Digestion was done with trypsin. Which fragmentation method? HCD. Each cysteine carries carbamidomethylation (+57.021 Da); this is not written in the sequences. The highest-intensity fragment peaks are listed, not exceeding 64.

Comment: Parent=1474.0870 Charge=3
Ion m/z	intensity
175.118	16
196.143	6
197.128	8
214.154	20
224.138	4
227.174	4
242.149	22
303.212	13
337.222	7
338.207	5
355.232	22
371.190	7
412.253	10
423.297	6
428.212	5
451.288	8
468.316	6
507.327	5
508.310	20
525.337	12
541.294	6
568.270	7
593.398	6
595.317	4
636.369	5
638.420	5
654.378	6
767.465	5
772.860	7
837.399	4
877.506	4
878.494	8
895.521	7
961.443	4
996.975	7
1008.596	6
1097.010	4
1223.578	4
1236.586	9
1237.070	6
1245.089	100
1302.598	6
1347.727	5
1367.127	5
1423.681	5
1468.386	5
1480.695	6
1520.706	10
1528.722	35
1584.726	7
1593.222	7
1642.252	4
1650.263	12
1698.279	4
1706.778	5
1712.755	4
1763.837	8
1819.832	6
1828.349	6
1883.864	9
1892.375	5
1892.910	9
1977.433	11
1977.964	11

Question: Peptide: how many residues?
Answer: 37 residues.

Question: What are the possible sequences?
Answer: QILLGIQELLNEPNIQDPAQAEAYTIYCQNRVEYEKR (high, 99%)

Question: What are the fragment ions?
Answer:
| m/z | ion |
|---|---|
| 1245.089 | y20²⁺ |
| 1528.722 | y25²⁺ |
| 355.232 | b3 |
| 242.149 | b2 |
| 214.154 | a2 |
| 508.310 | b5-NH3 |
| 175.118 | y1 |
| 303.212 | y2 |
| 525.337 | b5 |
| 1650.263 | y27²⁺ |
| 412.253 | int LGIQ |
| 1236.586 | y20-NH3²⁺ |
| 451.288 | b4-NH3 |
| 878.494 | b8-NH3 |
| 568.270 | int PNIQD |
| 371.190 | int IQE |
| 895.521 | b8 |
| 1584.726 | y26-NH3²⁺ |
| 772.860 | y11²⁺ |
| 996.975 | y15²⁺ |
| 337.222 | b3-H2O |
| 1302.598 | y21²⁺ |
| 1008.596 | b9 |
| 468.316 | b4 |
| 507.327 | b5-H2O |
| 338.207 | b3-NH3 |
| 1468.386 | precursor-NH3³⁺ |
| 428.212 | int GIQE |
| 638.420 | b6 |
| 1698.279 | y28-NH3²⁺ |
| 227.174 | int IL |
| 877.506 | b8-H2O |
| 595.317 | y4 |
| 1097.010 | y17²⁺ |
| 224.138 | b2-H2O |